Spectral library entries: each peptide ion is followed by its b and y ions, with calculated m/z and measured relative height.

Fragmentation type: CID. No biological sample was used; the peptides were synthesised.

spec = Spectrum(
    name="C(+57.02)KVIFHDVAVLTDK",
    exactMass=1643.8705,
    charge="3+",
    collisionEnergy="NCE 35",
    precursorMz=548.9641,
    productMz=np.array([251.146,262.140,288.174,289.133,323.692,363.187,373.226,388.201,393.210,450.723,476.271,499.269,500.258,501.285,535.776,572.803,575.340,585.310,629.346,641.852,646.377,648.354,678.880,742.927,745.445,749.890,785.413,860.472,900.440,997.531,999.508,1070.545,1144.600,1169.614]),
    int=np.array([1,7,5,12,1,8,1,9,39,100,17,28,70,9,25,18,20,30,32,9,56,22,74,4,42,24,3,58,3,3,3,2,1,2]),
    ion=["b4(2+)","y2","y5(2+)","b2","y6(2+)","y3","y7(2+)","b3","b6(2+)","b7(2+)","y4","y9(2+)","b8(2+)","b4","b9(2+)","y10(2+)","y5","b10(2+)","y11(2+)","b11(2+)","y6","b5","y12(2+)","y13(2+)","y7","b13(2+)","b6","y8","b7","y9","b8","b9","y10","b10"]
)

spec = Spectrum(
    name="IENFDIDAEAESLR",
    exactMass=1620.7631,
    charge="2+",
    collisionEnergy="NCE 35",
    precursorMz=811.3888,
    productMz=np.array([243.134,288.203,357.177,375.235,388.201,445.714,502.256,504.245,504.278,575.315,619.272,633.304,690.326,704.357,732.356,754.847,775.394,847.383,890.421,918.420,1003.505,1047.463,1118.500,1118.532,1247.543,1265.601,1334.575,1379.644,1447.659,1508.686]),
    int=np.array([2,2,7,14,1,1,1,19,19,28,17,1,9,23,19,3,24,8,100,6,36,10,57,57,9,14,1,19,2,1]),
    ion=["b2","y2","b3","y3","y7(2+)","y8(2+)","y9(2+)","b4","y4","y5","b5","y11(2+)","y12(2+)","y6","b6","y13(2+)","y7","b7","y8","b8","y9","b9","b10","y10","b11","y11","b12","y12","b13","y13"]
)

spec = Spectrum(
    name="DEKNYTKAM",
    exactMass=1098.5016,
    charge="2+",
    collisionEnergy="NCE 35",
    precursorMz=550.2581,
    productMz=np.array([221.095,244.111,245.077,307.154,349.190,364.176,373.172,376.167,428.223,440.214,450.238,475.733,487.215,492.745,613.301,650.278,727.344,751.326,855.439,879.421,950.458,984.482]),
    int=np.array([13,1,5,1,9,1,5,1,45,6,18,38,10,100,16,8,34,12,8,24,3,1]),
    ion=["y2","b4(2+)","b2","y5(2+)","y3","y6(2+)","b3","b6(2+)","y7(2+)","b7(2+)","y4","b8(2+)","b4","y8(2+)","y5","b5","y6","b6","y7","b7","b8","y8"]
)

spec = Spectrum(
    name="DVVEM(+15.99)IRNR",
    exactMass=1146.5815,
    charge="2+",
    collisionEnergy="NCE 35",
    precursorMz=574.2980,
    productMz=np.array([175.119,215.103,279.677,289.162,314.171,353.195,417.716,430.221,443.214,445.263,467.250,487.242,516.785,558.347,590.249,703.333,705.382,834.425,859.434,933.493,973.477]),
    int=np.array([6,11,1,7,5,23,5,1,5,4,7,2,100,4,3,2,1,1,5,1,8]),
    ion=["y1","b2","y4(2+)","y2","b3","y5(2+)","y6(2+)","b7(2+)","b4","y3","y7(2+)","b8(2+)","y8(2+)","y4","b5","b6","y5","y6","b7","y7","b8"]
)

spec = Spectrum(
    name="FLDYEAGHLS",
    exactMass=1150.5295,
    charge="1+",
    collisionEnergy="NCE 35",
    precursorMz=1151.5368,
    productMz=np.array([356.193,376.187,413.214,484.251,539.250,613.294,668.293,739.330,776.357,796.351,891.384,933.410,1004.468,1046.494]),
    int=np.array([2,1,3,6,1,2,1,1,10,3,5,65,1,100]),
    ion=["y3","b3","y4","y5","b4","y6","b5","b6","y7","b7","y8","b8","y9","b9"]
)

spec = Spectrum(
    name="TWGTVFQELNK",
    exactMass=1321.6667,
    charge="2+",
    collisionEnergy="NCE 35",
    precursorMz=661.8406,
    productMz=np.array([261.156,288.134,316.174,345.156,374.240,439.243,446.203,503.282,518.277,545.272,611.317,631.341,692.340,778.409,820.399,877.478,949.441,978.525,1035.547,1062.526,1176.568,1221.626]),
    int=np.array([7,28,1,3,4,1,5,10,2,9,7,15,2,56,4,21,3,11,100,6,4,1]),
    ion=["y2","b2","y5(2+)","b3","y3","y7(2+)","b4","y4","y9(2+)","b5","y10(2+)","y5","b6","y6","b7","y7","b8","y8","y9","b9","b10","y10"]
)

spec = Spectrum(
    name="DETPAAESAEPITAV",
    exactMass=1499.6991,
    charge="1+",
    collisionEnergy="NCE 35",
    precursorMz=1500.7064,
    productMz=np.array([443.177,500.308,514.214,585.251,629.350,700.388,714.294,787.420,801.326,872.363,916.462,987.499,1001.406,1058.536,1098.459,1155.589,1211.543,1256.637,1312.590,1383.627,1385.679]),
    int=np.array([1,11,1,2,6,1,5,6,4,10,4,6,100,1,2,34,42,8,33,81,1]),
    ion=["b4","y5","b5","b6","y6","y7","b7","y8","b8","b9","y9","y10","b10","y11","b11","y12","b12","y13","b13","b14","y14"]
)

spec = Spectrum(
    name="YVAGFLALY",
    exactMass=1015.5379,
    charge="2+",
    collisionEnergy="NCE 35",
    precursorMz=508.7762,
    productMz=np.array([182.081,263.139,295.165,334.176,366.202,391.198,479.286,538.266,626.355,651.350,683.376,722.387,754.413,835.471,853.482]),
    int=np.array([40,7,21,2,13,2,45,50,2,25,3,29,11,100,2]),
    ion=["y1","b2","y2","b3","y3","b4","y4","b5","y5","b6","y6","b7","y7","b8","y8"]
)

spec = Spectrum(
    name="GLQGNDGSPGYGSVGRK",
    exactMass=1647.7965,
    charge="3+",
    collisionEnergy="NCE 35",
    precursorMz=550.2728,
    productMz=np.array([171.113,230.156,273.672,299.171,302.182,303.214,356.193,360.235,383.714,412.225,459.304,460.751,470.236,504.267,532.778,546.336,585.263,590.291,603.357,642.284,647.313,675.823,729.316,739.853,751.853,766.421,796.395,823.442,826.369,883.390,920.495,1046.454,1064.548]),
    int=np.array([6,1,1,9,1,1,3,1,1,1,1,8,3,4,21,1,3,10,1,1,19,100,1,73,4,1,1,1,1,1,1,1,1]),
    ion=["b2","y4(2+)","y5(2+)","b3","y6(2+)","y2","b4","y3","y7(2+)","y8(2+)","y4","y9(2+)","b5","y10(2+)","y11(2+)","y5","b6","y12(2+)","y6","b7","y13(2+)","y14(2+)","b8","y15(2+)","b16(2+)","y7","y16(2+)","y8","b9","b10","y9","b11","y11"]
)

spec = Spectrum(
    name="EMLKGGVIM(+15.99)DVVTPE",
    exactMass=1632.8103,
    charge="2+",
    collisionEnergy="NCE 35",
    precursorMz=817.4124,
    productMz=np.array([245.113,261.090,346.161,358.194,374.174,445.229,488.254,502.269,544.298,545.767,559.291,595.301,616.312,644.836,659.325,687.371,695.359,715.381,743.886,752.891,806.360,828.465,919.444,975.500,1018.513,1075.534,1090.527,1132.555,1189.596,1260.650,1288.664,1373.734,1389.712,1486.764]),
    int=np.array([27,1,22,1,4,2,1,2,2,2,1,4,3,5,3,13,18,8,47,12,3,5,5,4,3,2,3,5,13,4,47,2,100,1]),
    ion=["y2","b2","y3","b7(2+)","b3","y4","b9(2+)","b4","y5","b10(2+)","b5","b11(2+)","b6","b12(2+)","y6","y13(2+)","b13(2+)","b7","b14(2+)","y14(2+)","y7","b8","y8","b9","y9","y10","b10","y11","b11","y12","b12","y13","b13","b14"]
)

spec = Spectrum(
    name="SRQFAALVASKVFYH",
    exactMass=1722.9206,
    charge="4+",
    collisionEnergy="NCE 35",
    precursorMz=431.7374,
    productMz=np.array([156.077,160.074,186.603,231.795,233.608,244.140,260.137,260.806,283.142,295.656,317.508,319.140,331.174,347.190,355.203,372.199,378.882,387.716,390.706,402.561,420.247,426.224,437.251,451.584,466.208,469.270,472.769,475.758,494.270,516.285,519.267,523.624,532.300,546.303,565.277,567.819,580.333,590.305,603.338,629.867,661.342,676.872,693.372,703.401,740.901,774.426,780.404,818.952,851.441,873.494,944.531,950.509]),
    int=np.array([3,1,1,1,1,1,1,1,2,30,15,1,15,3,20,3,22,20,6,3,2,13,1,2,3,1,2,69,1,1,8,1,37,1,3,100,2,7,12,1,10,1,1,1,1,3,1,1,1,1,1,1]),
    ion=["y1","y2(2+)","b3(2+)","y5(3+)","y3(2+)","b2","b4(2+)","y6(3+)","y4(2+)","b5(2+)","y8(3+)","y2","b6(2+)","y5(2+)","y9(3+)","b3","y10(3+)","b7(2+)","y6(2+)","y11(3+)","b12(3+)","y7(2+)","b8(2+)","y12(3+)","y3","b13(3+)","b9(2+)","y8(2+)","y13(3+)","b10(2+)","b4","b14(3+)","y9(2+)","y14(3+)","y4","y10(2+)","b11(2+)","b5","y11(2+)","b12(2+)","b6","y12(2+)","y5","b13(2+)","y13(2+)","b7","y6","y14(2+)","y7","b8","b9","y8"]
)

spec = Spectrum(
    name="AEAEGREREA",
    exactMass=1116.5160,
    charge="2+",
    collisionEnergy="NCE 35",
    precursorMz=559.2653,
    productMz=np.array([201.087,219.098,330.675,359.186,372.170,375.199,401.167,423.707,450.220,459.225,504.241,514.741,523.747,614.289,660.342,717.364,743.332,846.406,899.433,917.444,1028.476,1046.486]),
    int=np.array([5,1,1,27,1,8,1,10,17,51,4,64,100,1,1,1,3,1,3,2,1,1]),
    ion=["b2","y2","y5(2+)","y6(2+)","b7(2+)","y3","b4","y7(2+)","b8(2+)","y8(2+)","y4","b9(2+)","y9(2+)","b6","y5","y6","b7","y7","b8","y8","b9","y9"]
)

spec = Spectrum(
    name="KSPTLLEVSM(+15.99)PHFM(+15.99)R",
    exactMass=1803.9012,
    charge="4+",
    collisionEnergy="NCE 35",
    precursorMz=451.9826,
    productMz=np.array([157.097,175.119,207.621,216.134,235.115,235.116,264.163,284.128,303.644,313.139,313.187,320.705,322.154,346.162,352.171,385.226,389.176,414.235,425.689,426.870,434.761,464.565,469.205,469.223,478.277,495.259,498.248,518.739,527.319,530.599,544.270,551.794,583.260,600.321,606.282,639.802,640.403,696.344,703.334,742.384,769.445,795.394,815.902,838.910,850.370,868.514,937.402]),
    int=np.array([1,1,1,1,1,1,1,1,1,1,1,18,1,8,9,15,9,3,4,41,16,1,24,24,2,1,1,36,40,1,1,4,100,1,1,6,17,1,1,1,5,1,1,1,1,1,1]),
    ion=["b3(2+)","y1","b4(2+)","b2","y3(2+)","y5(3+)","b5(2+)","y6(3+)","y4(2+)","y7(3+)","b3","b6(2+)","y2","y8(3+)","y5(2+)","b7(2+)","y9(3+)","b4","y6(2+)","y10(3+)","b8(2+)","y11(3+)","y7(2+)","y3","b9(2+)","b13(3+)","y12(3+)","y8(2+)","b5","y13(3+)","b14(3+)","b10(2+)","y9(2+)","b11(2+)","y4","y10(2+)","b6","y11(2+)","y5","b13(2+)","b7","y13(2+)","b14(2+)","y14(2+)","y6","b8","y7"]
)